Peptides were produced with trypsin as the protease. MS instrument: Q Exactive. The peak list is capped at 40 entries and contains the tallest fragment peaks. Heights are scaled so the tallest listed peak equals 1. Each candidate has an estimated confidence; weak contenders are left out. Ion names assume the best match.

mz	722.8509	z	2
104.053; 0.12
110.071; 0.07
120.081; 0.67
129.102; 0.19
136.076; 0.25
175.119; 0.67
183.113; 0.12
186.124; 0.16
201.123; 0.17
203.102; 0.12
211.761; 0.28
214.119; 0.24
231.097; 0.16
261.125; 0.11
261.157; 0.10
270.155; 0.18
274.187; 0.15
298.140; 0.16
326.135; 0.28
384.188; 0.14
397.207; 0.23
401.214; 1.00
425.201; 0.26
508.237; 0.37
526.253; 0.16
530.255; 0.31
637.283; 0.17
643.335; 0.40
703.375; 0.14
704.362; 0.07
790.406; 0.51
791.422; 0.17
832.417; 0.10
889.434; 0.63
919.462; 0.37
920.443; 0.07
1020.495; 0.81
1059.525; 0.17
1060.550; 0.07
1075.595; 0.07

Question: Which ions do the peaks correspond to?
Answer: y3 (401.21), y8 (1020.50), y1 (175.12), imm F (120.08), y6 (790.41), y5 (643.34), y7 (919.46), b5-H2O (508.24), y4 (530.26), b3 (326.14), b4 (425.20), a4 (397.21), int. VT (201.12), b6-H2O (637.28), a3 (298.14), int. TE (231.10), b5 (526.25), y3-NH3 (384.19), int. VT-H2O (183.11), int. TE-CO (203.10), int. FL (261.16)

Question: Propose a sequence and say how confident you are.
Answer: {"[Gln->pyro-Glu]-QDVVTEFLEPER": "99%"}

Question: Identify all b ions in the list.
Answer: b3, b4 and b5.